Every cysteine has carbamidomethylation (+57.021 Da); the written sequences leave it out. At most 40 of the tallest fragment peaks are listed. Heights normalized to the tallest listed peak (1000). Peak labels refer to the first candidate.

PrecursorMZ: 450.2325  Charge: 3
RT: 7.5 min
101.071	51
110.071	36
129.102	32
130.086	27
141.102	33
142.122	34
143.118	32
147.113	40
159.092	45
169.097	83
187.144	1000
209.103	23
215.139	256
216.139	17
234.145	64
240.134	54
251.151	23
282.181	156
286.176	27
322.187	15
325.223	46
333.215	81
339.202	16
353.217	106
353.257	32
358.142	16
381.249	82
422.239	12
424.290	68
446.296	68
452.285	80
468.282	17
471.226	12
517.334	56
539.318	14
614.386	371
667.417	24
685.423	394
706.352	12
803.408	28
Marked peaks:
y1	147.113
y5	706.352
y6	803.408
b2	251.151
b3	322.187
y1-H2O	129.102
y1-NH3	130.086
imm H	110.071
imm W	159.092
Candidates:
1) LHAHSPMELWK - 90%
Modifications: none
Molecular formula: C62H93N17O15S
Monoisotopic mass: 1347.6758 Da
Bond coverage: 5 of 10
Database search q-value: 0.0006
Observed mass: 1347.676 Da
Residues the ladder does not order: L1-H2, H4-S5, M7-W10

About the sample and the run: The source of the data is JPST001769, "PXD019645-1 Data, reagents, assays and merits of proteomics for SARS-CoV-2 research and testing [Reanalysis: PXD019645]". The data also served to build spectral libraries for DIA and PRM assays of SARS-CoV-2 proteins. Proteins were digested with trypsin. Spectra were acquired on Orbitrap Fusion Lumos.